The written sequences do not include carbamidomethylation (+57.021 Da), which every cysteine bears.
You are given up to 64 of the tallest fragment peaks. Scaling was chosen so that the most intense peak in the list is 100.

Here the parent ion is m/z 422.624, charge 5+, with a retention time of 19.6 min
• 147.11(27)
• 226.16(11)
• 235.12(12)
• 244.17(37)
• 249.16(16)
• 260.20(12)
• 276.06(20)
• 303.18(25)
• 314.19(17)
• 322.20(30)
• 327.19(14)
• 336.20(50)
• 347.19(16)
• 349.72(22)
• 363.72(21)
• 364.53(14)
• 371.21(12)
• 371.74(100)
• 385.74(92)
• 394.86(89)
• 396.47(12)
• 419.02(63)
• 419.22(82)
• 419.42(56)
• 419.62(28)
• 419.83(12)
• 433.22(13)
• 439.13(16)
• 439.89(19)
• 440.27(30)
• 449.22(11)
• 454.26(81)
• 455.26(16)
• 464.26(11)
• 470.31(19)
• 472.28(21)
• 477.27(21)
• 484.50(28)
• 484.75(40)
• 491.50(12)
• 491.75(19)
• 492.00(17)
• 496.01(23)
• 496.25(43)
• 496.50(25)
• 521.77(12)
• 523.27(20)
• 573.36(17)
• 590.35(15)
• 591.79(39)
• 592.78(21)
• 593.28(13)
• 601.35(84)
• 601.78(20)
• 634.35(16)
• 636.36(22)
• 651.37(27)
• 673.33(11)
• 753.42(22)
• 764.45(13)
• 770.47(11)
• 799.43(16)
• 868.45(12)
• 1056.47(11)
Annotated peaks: 147.11 = y1 +K | 651.37 = y5 | 764.45 = y6 +L | 464.26 = y7^2 +Y | 521.77 = y8^2 +D | 336.20 = b6^2 | 770.47 = b7 +V | 385.74 = b7^2 | 454.26 = b8^2 +H | 303.18 = b8^3 | 591.79 = b10^2 +CD | 394.86 = b10^3 | 673.33 = b11^2 +Y | 449.22 = b11^3 | 634.35 = y5-NH3 | 592.78 = y9-H2O^2 | 593.28 = y9-NH3^2 | 327.19 = b6-H2O^2 | 419.02 = prec-H2O^5 | 419.22 = prec-NH3^5 | 235.12 = internal PH | 276.06 = internal CD | 439.13 = internal CDY | 419.42 = prec-NH3^5 iso1 | 419.62 = prec-NH3^5 iso2 | 419.83 = prec-NH3^5 iso3
Leading candidate: RRVGTTVHCDYLNRPHK
P(correct): 0.95
Theoretical neutral mass: 2108.0810 Da
Bond coverage: 8 of 16
Organism: Homo sapiens
Order taken from the database: R1-T6, N13-H16

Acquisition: Source organism: Homo sapiens. The sample: strain: U2OS; treatment: hydroxyurea; time: 24 h; extract: His10-SUMO-2 conjugate purification (denaturing). Enzyme: trypsin. Fragmentation: HCD.